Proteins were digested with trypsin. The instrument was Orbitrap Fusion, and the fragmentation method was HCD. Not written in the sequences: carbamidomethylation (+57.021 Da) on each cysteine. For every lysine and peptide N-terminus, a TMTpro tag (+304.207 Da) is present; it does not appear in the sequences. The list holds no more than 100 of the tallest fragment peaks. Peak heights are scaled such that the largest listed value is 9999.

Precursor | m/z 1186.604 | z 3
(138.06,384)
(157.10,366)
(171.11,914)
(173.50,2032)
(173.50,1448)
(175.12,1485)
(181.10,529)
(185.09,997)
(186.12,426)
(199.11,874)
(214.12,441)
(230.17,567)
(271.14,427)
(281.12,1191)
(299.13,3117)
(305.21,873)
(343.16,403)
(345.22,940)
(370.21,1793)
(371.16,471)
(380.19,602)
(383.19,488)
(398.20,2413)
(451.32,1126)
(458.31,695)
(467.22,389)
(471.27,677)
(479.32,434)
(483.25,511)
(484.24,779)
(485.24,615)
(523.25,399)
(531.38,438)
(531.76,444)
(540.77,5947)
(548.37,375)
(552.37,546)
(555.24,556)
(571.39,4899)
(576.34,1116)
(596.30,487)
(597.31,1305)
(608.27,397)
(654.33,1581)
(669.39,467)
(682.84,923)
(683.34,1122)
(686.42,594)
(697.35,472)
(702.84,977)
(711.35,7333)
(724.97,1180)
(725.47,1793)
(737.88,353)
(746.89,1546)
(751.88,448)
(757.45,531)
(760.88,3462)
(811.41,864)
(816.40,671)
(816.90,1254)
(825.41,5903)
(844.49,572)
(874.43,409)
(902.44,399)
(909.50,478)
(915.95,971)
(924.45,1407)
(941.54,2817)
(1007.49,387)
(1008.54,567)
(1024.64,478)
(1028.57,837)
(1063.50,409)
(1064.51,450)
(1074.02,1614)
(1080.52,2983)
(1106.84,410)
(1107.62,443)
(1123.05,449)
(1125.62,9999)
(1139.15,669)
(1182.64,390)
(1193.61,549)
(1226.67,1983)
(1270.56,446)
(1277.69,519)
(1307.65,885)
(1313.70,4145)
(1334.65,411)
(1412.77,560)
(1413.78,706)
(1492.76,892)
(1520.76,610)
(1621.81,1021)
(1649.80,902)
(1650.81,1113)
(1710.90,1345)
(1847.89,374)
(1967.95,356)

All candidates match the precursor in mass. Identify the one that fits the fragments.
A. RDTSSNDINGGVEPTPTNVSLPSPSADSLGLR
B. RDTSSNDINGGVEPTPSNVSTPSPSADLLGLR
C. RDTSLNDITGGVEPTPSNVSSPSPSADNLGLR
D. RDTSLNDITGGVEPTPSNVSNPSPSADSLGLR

Option B. How many b and y ions does each candidate match? 20 for A, 32 for B, 4 for C and 4 for D.

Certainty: very high, 99%
Assigned peaks:
157.10,internal GV
171.11,internal LG
175.12,y1
181.10,internal PT-H2O
185.09,internal PS
186.12,internal NV-CO
199.11,internal PT
214.12,internal NV
281.12,internal PSN-H2O
299.13,internal PSN
305.21,whole tag
343.16,internal NDI
345.22,y3
371.16,internal PSAD
383.19,internal GVEP
398.20,internal PSNV
458.31,y4
471.27,y9^2
483.25,b6^2
484.24,internal PSADL
485.24,internal PSNVS
531.76,b7-H2O^2
540.77,b7^2
555.24,internal PSPSAD
571.39,y5
576.34,b2
596.30,internal PTPSNV
597.31,b8^2
654.33,b9^2
669.39,y6-NH3
682.84,b10^2
683.34,b10^2+i
686.42,y6
702.84,b11-NH3^2
711.35,b11^2
751.88,b12-H2O^2
757.45,y7
760.88,b12^2
816.40,b13-H2O^2
816.90,b13-NH3^2
825.41,b13^2
844.49,y8
915.95,b15-NH3^2
924.45,b15^2
941.54,y9
1007.49,b17-H2O^2
1028.57,y10
1063.50,b7-NH3
1064.51,b18-H2O^2
1080.52,b7
1107.62,y11-H2O
1123.05,b19^2
1125.62,y11
1193.61,b8
1226.67,y12
1307.65,b9
1313.70,y13
1412.77,y14
1413.78,y14+i
1492.76,a12
1520.76,b12
1621.81,a13
1649.80,b13
1650.81,b13+i
1710.90,y17
1847.89,b15